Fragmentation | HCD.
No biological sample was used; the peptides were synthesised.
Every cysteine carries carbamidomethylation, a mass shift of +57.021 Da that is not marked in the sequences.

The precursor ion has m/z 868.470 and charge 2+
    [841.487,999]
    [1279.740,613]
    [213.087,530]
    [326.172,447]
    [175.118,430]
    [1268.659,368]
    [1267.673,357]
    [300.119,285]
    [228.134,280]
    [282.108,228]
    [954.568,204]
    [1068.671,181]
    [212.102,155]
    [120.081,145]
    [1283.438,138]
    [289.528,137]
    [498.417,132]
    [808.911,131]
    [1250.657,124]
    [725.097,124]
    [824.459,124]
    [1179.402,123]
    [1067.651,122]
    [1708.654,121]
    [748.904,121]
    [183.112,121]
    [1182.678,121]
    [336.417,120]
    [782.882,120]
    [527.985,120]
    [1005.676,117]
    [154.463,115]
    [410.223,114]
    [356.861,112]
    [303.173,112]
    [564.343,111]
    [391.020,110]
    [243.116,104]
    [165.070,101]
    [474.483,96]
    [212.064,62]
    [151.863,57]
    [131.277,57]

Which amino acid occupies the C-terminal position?
Arginine (R).

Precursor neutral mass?
The m/z less the proton mass (1.00728), all multiplied by 2, is 1734.925 Da.

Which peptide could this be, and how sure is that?
INNDPDLLPNITLGAR
Match confidence: confident, 99%
Runners-up: none

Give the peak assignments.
{"175.118": "y1", "303.173": "y3", "841.487": "y8", "954.568": "y9", "1067.651": "y10", "1182.678": "y11", "1279.740": "y12", "228.134": "b2", "824.459": "y8-NH3", "326.172": "PDL internal"}